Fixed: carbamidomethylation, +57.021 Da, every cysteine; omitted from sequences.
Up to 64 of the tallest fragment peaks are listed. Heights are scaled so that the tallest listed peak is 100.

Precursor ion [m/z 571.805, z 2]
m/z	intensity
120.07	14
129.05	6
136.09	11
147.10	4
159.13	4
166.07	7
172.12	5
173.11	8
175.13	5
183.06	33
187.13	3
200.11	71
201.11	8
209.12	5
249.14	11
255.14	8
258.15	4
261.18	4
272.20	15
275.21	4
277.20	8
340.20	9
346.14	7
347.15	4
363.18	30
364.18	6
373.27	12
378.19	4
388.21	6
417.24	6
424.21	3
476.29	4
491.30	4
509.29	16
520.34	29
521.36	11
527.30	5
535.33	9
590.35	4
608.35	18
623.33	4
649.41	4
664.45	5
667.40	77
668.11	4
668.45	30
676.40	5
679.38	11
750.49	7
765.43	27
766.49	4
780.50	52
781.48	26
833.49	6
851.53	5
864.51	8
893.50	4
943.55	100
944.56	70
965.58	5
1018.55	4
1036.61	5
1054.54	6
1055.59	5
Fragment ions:
- 943.55: y7
- 667.40: y5
- 200.11: b2
- 944.56: y7 M+1
- 780.50: y6
- 183.06: b2-NH3
- 363.18: b3
- 520.34: y4
- 781.48: y6 M+1
- 272.20: y2
- 120.07: immonium F
- 373.27: y3
- 136.09: immonium Y
- 521.36: y4 M+1
- 255.14: y2-NH3
- 346.14: b3-NH3
- 364.18: b3 M+1
- 1054.54: y8-NH3
- 172.12: a2
- 175.13: y1
- 649.41: y5-H2O
- 476.29: b4
- 623.33: b5
Possible peptides: {"AQYLFFTPR": "99%"}
PTMs: none
Molecular formula: C56H79N13O13
Theoretical neutral mass: 1141.5920 Da
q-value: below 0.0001
Observed mass: 1141.595 Da
Residues whose order the peaks leave open: A1-Q2

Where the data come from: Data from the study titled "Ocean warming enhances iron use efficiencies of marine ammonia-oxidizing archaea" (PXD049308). Sample origin: Nitrosopumilus maritimus SCM1. Recorded for this sample: strain: SCM1; material: whole cells; medium: trace metal clean medium with 1 mM ammonia. The digest was prepared with trypsin. Measured on Orbitrap Fusion. MS2 resolution: low (0.5 m/z tolerance).